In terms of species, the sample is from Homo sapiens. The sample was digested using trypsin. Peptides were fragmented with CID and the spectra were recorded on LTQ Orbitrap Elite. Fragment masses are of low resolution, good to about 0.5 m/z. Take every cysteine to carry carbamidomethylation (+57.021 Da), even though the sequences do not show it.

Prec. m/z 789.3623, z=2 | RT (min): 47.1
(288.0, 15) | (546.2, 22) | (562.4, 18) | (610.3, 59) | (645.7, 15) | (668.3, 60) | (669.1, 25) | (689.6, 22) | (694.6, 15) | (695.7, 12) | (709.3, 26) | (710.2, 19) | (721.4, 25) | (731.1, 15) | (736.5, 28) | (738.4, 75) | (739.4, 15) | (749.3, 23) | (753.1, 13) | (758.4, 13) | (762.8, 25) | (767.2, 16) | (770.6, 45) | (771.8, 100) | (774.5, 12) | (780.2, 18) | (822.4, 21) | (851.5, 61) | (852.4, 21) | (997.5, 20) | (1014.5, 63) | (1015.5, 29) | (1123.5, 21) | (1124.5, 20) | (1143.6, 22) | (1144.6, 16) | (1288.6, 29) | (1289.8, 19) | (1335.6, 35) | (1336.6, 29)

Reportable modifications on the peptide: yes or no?
Yes, record a heavy SILAC label on R13.

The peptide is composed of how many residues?
The peptide is 13 residues long.

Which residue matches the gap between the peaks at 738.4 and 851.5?
Peak-to-peak difference 113.1; matches leucine or isoleucine (L/I), residue mass 113.1.

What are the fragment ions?
m/z 610.3: y5
m/z 738.4: y6 +Q
m/z 851.5: y7 +L
m/z 1014.5: y8 +Y
m/z 1143.6: y9 +E
m/z 689.6: y11(2+) +SF
m/z 721.4: y6-NH3
m/z 997.5: y8-NH3
m/z 546.2: b5-H2O
m/z 709.3: b6-H2O
m/z 822.4: b7-H2O
m/z 739.4: y6 isotope
m/z 852.4: y7 isotope
m/z 1015.5: y8 isotope
m/z 1144.6: y9 isotope

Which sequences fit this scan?
1. EASFEYLQNEGER[+6.0201] | 99%

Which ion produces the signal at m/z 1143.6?
The peak at m/z 1143.6 comes from y9, that is, the last 9 residues (EYLQNEGER), charge 1+.